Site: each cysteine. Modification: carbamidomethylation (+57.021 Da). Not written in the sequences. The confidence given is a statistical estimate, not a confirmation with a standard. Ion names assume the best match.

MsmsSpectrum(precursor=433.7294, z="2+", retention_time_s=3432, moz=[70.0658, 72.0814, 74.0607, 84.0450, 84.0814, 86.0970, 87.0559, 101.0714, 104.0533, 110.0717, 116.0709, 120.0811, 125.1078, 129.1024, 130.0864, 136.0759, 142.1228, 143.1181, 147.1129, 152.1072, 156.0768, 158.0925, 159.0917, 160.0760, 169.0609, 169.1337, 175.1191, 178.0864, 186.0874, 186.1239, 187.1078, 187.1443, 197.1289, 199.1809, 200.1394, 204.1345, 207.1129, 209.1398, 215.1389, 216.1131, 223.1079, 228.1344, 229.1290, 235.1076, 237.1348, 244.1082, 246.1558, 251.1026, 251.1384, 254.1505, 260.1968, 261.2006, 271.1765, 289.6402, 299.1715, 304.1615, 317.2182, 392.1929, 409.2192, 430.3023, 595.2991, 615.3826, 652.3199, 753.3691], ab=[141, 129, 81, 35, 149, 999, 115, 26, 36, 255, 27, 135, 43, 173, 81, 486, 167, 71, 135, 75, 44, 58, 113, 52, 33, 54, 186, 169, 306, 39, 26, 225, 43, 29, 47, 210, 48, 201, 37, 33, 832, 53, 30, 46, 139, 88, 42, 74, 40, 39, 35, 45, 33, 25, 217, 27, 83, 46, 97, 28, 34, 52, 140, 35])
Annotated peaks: 175.1191 is y1 +R, 246.1558 is y2 +A, 409.2192 is y3 +Y, 595.2991 is y4 +W, 652.3199 is y5 +G, 753.3691 is y6 +T, 215.1389 is b2 +LT, 158.0925 is y1-NH3, 229.1290 is y2-NH3, 392.1929 is y3-NH3, 289.6402 is y4-NH3 2+, 197.1289 is b2-H2O, 254.1505 is b3-H2O, 187.1443 is a2, 74.0607 is immonium T, 86.0970 is immonium L/I, 136.0759 is immonium Y, 159.0917 is immonium W
Ranking:
* LTGWYAR (very strong)
Molecular formula: C41H59N11O10
Calculated monoisotopic mass: 865.4446 Da
Error: -0.4 ppm
Matched intensity: 36%
Cleavages seen: 6 of 6
Order taken from the database: none

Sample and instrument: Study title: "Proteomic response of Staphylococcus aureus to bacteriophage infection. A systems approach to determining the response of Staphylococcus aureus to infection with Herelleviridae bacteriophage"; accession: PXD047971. The sample derives from Staphylococcus aureus. Conditions of this sample: strain: SA191REV (sequence type 239); material: cells; medium: LB. Enzymatic digestion was performed using trypsin. Which instrument? Q Exactive HF.